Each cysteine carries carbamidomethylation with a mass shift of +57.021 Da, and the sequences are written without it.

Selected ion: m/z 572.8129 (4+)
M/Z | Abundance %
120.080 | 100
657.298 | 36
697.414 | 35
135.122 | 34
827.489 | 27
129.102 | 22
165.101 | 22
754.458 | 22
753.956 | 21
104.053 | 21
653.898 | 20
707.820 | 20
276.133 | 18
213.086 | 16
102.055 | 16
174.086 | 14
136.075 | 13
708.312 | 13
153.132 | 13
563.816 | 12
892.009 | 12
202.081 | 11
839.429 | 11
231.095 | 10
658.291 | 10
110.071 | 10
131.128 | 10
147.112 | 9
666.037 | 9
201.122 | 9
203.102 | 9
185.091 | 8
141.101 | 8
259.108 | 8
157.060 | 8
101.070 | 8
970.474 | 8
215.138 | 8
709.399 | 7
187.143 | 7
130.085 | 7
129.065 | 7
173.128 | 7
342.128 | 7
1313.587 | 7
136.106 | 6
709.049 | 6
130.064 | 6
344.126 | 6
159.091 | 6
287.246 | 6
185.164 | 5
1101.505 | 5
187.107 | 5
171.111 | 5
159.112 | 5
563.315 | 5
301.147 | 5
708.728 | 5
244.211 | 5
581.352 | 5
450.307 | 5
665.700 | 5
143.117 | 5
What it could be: {"FQETEFLSPPRKVPRLSEK": 0.90}
Formula: C104H166N28O30
Theoretical neutral mass: 2287.2325 Da
Error: -4.4 ppm
Backbone bonds with an ion: 7 of 18
Source protein: Lamina-associated polypeptide 2, isoform alpha (TMPO, P42166)
Species: Homo sapiens
Precursor neutral mass: 2287.222 Da
Residues the ladder does not order: F1-Q2, E3-T4, P9-E18
Explained peaks:
| m/z | ion |
|---|---|
| 147.112 | y1 |
| 653.898 | y11²⁺ |
| 697.414 | y12²⁺ |
| 753.956 | y13²⁺ |
| 827.489 | y14²⁺ |
| 892.009 | y15²⁺ |
| 276.133 | b2 |
| 129.102 | y1-H2O |
| 130.085 | y1-NH3 |
| 259.108 | b2-NH3 |
| 101.070 | imm. Q |
| 102.055 | imm. E |
| 120.080 | imm. F |
| 754.458 | y13²⁺+i |

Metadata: This one is from Homo sapiens. Enzyme: trypsin. Fragmentation = HCD.